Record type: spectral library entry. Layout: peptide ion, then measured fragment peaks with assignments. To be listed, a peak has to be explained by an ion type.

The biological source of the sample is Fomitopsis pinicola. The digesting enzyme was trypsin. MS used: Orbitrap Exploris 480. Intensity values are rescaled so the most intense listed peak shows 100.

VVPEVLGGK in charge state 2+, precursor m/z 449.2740
129.103;32 <y1-H2O>
147.112;19 <y1>
171.149;100 <a2>
199.145;16 <b2>
261.155;22 <y3>
326.170;29 <VPE internal>
350.206;77 <y7++>
374.241;28 <y4>
473.308;33 <y5>
602.353;19 <y6>
699.406;50 <y7>
Est. probability: 99%

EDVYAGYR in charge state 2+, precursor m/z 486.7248
136.076;100 <Imm-Y>
175.119;14 <y1>
217.083;10 <a2>
227.066;9 <b2-H2O>
245.077;14 <b2>
395.206;23 <y3>
466.240;42 <y4>
478.208;9 <parent-NH3++>
629.303;41 <y5>
728.379;7 <y6>
Est. probability: 99%

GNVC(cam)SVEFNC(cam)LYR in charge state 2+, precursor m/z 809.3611
172.071;100 <b2>
243.145;24 <a3>
271.139;41 <b3>
725.337;30 <y5>
872.415;43 <y6>
1001.452;97 <y7>
1100.525;40 <y8>
1187.551;58 <y9>
1347.573;56 <y10>
Est. probability: 99%

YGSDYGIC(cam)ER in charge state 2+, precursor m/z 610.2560
136.076;100 <Imm-Y>
175.119;14 <y1>
193.097;12 <a2>
221.092;31 <b2>
423.150;8 <b4>
464.194;11 <y3>
577.281;8 <y4>
634.301;49 <y5>
797.358;44 <y6>
912.393;14 <y7>
999.420;25 <y8>
1056.441;30 <y9>
Est. probability: 99%

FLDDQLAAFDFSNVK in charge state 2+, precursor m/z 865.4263
120.081;100 <Imm-F>
233.165;60 <a2>
376.185;16 <b3>
447.259;18 <y4>
594.328;19 <y5>
856.427;33 <y7>
927.456;35 <y8>
998.499;42 <y9>
1111.576;20 <y10>
Est. probability: 99%